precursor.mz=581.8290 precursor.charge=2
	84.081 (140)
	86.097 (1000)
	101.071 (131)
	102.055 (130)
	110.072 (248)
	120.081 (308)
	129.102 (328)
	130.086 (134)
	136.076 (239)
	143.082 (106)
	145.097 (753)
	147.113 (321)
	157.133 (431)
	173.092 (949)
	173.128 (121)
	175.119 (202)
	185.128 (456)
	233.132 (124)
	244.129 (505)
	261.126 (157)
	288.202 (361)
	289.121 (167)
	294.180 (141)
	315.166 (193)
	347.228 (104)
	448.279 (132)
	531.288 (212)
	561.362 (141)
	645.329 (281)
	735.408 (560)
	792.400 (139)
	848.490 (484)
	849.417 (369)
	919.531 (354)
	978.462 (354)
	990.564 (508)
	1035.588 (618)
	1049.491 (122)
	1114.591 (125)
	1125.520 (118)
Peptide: TAAALC[Propionamide]LTTVK
Conf.: 0.90
Also possible: -
Theoretical neutral mass: 1161.6427 Da | Bonds covered: 8 of 10 | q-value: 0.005 | Measured neutral mass: 1161.643 Da | Stretches of unproven order: T1-A2, T9-V10
Labelled peaks: 84.081 is Imm-K-NH3 | 86.097 is Imm-L/I | 129.102 is y1-H2O+ | 130.086 is y1-NH3+ | 143.082 is int(AA) | 145.097 is a2+ | 147.113 is y1+ | 157.133 is int(AL-CO) | 173.092 is b2+ | 185.128 is int(AL) | 244.129 is b3+ | 315.166 is b4+ | 347.228 is y3+ | 448.279 is y4+ | 561.362 is y5+ | 735.408 is y6+ | 848.490 is y7+ | 919.531 is y8+ | 990.564 is y9+

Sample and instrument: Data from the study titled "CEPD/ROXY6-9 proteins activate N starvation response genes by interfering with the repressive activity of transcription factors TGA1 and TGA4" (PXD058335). The sample comes from Arabidopsis thaliana. Digestion was done with trypsin. Acquired on Q Exactive HF. Charge deconvolution was applied to those fragments whose charge was readable.